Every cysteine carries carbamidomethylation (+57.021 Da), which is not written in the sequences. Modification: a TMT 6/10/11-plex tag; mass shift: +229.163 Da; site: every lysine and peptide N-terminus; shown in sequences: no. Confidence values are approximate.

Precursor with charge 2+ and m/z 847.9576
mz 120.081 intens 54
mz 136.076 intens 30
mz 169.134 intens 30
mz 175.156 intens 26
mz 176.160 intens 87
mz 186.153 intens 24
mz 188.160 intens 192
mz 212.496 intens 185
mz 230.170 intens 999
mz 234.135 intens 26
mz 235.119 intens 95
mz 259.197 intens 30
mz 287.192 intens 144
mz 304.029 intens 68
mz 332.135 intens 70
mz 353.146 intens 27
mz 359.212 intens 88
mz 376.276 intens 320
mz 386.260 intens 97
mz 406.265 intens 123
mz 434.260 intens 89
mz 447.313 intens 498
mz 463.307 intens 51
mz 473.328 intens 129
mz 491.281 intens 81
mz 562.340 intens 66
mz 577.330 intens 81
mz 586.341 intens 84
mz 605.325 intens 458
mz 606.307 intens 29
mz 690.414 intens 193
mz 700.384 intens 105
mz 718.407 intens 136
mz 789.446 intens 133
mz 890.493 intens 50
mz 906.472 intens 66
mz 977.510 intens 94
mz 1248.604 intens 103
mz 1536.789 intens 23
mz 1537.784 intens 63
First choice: GFGNIATNEDAK [99%]
Mods: only the fixed ones
Elemental formula: C68[13C]8H121N17[15N]2O24
Calculated mass: 1693.9041 Da
Precursor mass error: -2.0 ppm
Organism: Mus musculus
Measured neutral mass: 1693.901 Da
Order not fixed by the main ion series: N8-E9
Marked peaks: 120.081: immonium F | 230.170: intact tag | 259.197: a1 | 287.192: b1 | 376.276: y1 | 406.265: a2 | 434.260: b2 | 447.313: y2 | 491.281: b3 | 562.340: y3 | 577.330: a4 | 605.325: b4 | 690.414: a5 | 718.407: b5 | 789.446: b6 | 890.493: b7 | 906.472: y6 | 977.510: y7 | 1248.604: b10

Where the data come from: This sample is of Mus musculus origin. Sample conditions: material: liver. enzyme=trypsin. Measurements were performed with Q Exactive HF as the instrument.